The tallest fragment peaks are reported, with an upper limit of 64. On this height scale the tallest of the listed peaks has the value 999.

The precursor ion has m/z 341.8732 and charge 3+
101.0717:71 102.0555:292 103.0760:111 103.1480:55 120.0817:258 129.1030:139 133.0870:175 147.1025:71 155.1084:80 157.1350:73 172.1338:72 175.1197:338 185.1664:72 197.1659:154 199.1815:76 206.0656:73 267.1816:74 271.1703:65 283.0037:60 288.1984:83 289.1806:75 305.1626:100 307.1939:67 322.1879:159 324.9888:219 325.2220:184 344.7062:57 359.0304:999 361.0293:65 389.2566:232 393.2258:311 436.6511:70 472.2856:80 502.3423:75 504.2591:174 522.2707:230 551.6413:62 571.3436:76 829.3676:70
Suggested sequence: KFLIEAFR
Estimated probability: 0.99
Molecular formula: C50H78N12O11 | Calculated monoisotopic mass: 1022.5913 Da | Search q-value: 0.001 | From protein: Small ribosomal subunit protein mS26 (PET123, P17558) | Position in protein: 105-112 | Protein's organism: Saccharomyces cerevisiae | Measured neutral mass: 1022.598 Da | Residues whose order the peaks leave open: K1-L3
Explained peaks:
mz,ion
175.1197,y_1
322.1879,y_2
393.2258,y_3
522.2707,y_4
389.2566,b_3
502.3423,b_4
305.1626,y_2-NH3
504.2591,y_4-H2O
307.1939,b_5-H2O^2
102.0555,imm E
120.0817,imm F

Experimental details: This sample is of Saccharomyces cerevisiae origin. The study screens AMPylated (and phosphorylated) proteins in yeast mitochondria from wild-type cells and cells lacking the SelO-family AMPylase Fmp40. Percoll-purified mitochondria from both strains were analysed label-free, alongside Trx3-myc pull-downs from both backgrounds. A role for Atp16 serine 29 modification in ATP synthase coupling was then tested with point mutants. The sample: material: mitochondria; genotype: fmp40 deletion; method: Orbitrap Exploris 480, DDA positive mode. Digestion of the proteins employed trypsin. Peptide fragmentation: HCD.